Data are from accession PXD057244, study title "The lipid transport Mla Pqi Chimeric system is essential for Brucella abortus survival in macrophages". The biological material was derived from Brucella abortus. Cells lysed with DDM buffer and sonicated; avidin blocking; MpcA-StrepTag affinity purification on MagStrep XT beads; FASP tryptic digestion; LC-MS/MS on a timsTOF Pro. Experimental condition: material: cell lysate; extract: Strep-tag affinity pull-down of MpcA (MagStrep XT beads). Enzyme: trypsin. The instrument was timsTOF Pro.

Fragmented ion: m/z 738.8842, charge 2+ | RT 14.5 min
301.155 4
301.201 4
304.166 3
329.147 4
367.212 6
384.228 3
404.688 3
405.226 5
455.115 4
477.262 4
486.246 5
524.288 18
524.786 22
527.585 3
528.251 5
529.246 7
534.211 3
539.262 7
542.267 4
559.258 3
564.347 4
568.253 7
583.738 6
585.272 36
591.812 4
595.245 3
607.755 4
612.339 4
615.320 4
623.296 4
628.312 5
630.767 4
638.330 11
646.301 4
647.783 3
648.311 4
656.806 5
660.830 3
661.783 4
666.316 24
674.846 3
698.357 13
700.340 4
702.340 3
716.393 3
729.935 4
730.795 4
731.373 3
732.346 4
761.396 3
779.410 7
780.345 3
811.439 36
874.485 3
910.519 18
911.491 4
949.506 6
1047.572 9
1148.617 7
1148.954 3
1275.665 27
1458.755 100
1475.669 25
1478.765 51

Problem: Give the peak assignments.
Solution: y(2) +ER = 304.166, y(4) +HS = 528.251, y(5) +G = 585.272, y(6) +L = 698.357, y(7) +I = 811.439, y(8) +V = 910.519, y(9) +H = 1047.572, y(9) 2+ = 524.288, y(10) +T = 1148.617, b(4) = 329.147, b(7) +THV = 666.316, b(8) +I = 779.410, b(10) +LG = 949.506, y(5)-NH3 = 568.253, b(7)-H2O = 648.311, b(8)-H2O = 761.396, b(9)-H2O = 874.485, a(7) = 638.330, y(9) 2+ 13C = 524.786

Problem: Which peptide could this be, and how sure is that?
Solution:
* EAGATHVILGHSER (99%)

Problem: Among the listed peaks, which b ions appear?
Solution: b4, b7, b8 and b10.

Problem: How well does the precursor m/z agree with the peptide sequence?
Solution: Calculated m/z 738.8813 implies an error of +3.9 ppm.